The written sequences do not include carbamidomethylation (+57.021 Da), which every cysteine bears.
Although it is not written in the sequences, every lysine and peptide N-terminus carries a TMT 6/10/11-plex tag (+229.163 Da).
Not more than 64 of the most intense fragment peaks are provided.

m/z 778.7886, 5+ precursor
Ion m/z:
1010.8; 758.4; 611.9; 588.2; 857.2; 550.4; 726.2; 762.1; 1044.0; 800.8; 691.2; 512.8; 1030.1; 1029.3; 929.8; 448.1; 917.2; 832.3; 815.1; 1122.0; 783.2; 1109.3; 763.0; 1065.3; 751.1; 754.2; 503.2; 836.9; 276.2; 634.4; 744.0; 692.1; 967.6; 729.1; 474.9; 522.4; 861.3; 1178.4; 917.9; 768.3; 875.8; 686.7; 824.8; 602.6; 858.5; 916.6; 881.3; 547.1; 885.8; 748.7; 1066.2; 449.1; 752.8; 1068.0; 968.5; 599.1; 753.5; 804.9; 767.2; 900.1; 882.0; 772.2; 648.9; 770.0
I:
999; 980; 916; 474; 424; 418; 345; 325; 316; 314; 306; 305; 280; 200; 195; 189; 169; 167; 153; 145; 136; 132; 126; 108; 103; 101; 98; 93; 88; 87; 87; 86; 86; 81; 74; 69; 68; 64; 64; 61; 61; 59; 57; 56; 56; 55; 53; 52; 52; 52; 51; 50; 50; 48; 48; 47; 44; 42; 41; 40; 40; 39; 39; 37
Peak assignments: 276.2 = y2 +TR, 448.1 = y4 +GD, 547.1 = y5 +V, 634.4 = y6 +S, 691.2 = y7 +G, 762.1 = y8 +A, 861.3 = y9 +V, 1029.3 = y19++, 1065.3 = y20++ +A, 1122.0 = y21++ +L, 768.3 = b12++, 824.8 = b13++ +L, 917.2 = b15++ +LA, 726.2 = b18+++ +PMD, 967.6 = b24+++, 1010.8 = b25+++ +E, 449.1 = y4 iso1, 692.1 = y7 iso1, 763.0 = y8 iso1
Candidate peptides: {"SEINRVDAHGNILLAPMDVHNEMNEVAGSVGDTR": "firm, 99%"}
PTMs: only the fixed ones
Molecular formula: C159[13C]4H266N49[15N]O56S2
Calculated monoisotopic mass: 3888.9050 Da
Share of listed intensity explained: 33%
Bond coverage: 13 of 33
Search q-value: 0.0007
Neutral mass: 3888.907 Da

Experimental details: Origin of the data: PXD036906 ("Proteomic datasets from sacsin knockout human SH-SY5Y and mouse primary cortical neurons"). Material from Mus musculus was analysed. The digest was prepared with trypsin. Fragmented using CID. Expect fragment mass errors of up to 0.5 m/z.